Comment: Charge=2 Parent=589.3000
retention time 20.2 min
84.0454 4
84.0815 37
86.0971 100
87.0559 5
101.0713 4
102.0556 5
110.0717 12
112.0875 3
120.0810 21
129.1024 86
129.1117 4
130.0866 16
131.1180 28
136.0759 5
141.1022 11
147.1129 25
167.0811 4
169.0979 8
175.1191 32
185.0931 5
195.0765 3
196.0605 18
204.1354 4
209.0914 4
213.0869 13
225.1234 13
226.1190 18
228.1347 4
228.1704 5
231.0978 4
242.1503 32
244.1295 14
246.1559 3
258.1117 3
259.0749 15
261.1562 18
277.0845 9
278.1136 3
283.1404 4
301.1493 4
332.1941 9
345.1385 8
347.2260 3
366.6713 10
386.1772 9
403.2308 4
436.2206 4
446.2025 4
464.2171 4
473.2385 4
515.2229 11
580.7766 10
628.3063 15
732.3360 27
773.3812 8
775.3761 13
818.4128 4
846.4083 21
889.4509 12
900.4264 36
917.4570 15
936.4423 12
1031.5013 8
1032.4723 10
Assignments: 147.1129 y1 +K, 261.1562 y2 +N, 332.1941 y3 +A, 403.2308 y4 +A, 386.1772 b3 +RND, 515.2229 b4 +E, 628.3063 b5 +I, 775.3761 b6 +F, 846.4083 b7 +A, 917.4570 b8 +A, 1031.5013 b9 +N, 129.1024 y1-H2O, 130.0866 y1-NH3, 244.1295 y2-NH3, 889.4509 y8-H2O, 900.4264 b8-NH3, 129.1117 a1, 818.4128 a7, 84.0454 Imm-E-H2O, 84.0815 Imm-K-NH3, 86.0971 Imm-L/I, 87.0559 Imm-N, 102.0556 Imm-E, 112.0875 Imm-R-NH3, 120.0810 Imm-F
Sequence: RNDEIFAANK (0.99)
PTMs: none; Error: -2.8 ppm; Bonds covered: 7 of 9; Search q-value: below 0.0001; From protein: histidine kinase (MXAN_2606, Q1D948); Neutral mass: 1176.585 Da

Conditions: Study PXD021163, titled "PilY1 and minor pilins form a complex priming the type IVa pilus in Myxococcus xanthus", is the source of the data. organism=Myxococcus xanthus DK 1622. Sample conditions: strain: DK1622 derivative. Enzyme: trypsin. Data acquired on Q Exactive.